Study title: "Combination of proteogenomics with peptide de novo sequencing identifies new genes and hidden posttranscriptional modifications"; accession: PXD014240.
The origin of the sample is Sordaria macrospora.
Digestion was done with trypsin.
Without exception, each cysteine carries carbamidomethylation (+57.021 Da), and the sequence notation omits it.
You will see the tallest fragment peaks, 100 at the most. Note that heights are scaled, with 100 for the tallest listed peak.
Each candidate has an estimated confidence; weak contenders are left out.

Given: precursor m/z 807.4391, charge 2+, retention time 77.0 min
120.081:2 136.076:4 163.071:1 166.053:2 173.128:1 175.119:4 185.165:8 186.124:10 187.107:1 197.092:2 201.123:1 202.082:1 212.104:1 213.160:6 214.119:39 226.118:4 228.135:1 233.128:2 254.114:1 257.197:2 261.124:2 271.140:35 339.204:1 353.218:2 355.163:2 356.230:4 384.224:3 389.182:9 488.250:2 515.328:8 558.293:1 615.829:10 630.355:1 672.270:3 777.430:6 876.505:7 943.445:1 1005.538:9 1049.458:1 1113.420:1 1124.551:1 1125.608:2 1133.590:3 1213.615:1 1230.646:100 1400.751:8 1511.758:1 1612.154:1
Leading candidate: NVGIPQEVFDQVIR (confidence 0.99)
Modified residues: none | Formula: C72H116N20O22 | Intensity explained: 86% | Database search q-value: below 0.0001 | Protein: Fe2OG dioxygenase domain-containing protein (SMACR_05760, A0A8S8ZJZ9) | Neutral mass: 1612.864 Da
Peak identities: 120.081: Imm-F; 175.119: y1; 185.165: int(VI-CO); 186.124: a2; 197.092: b2-NH3; 213.160: int(VI); 214.119: b2; 226.118: int(PQ); 228.135: int(QV); 254.114: b3-NH3; 271.140: b3; 339.204: int(IPQ); 355.163: int(PQE); 356.230: a4; 384.224: b4; 515.328: y4; 558.293: y9-H2O^2; 615.829: y10^2; 630.355: y5; 777.430: y6; 876.505: y7; 1005.538: y8; 1133.590: y9; 1213.615: y10-NH3; 1230.646: y10; 1400.751: y12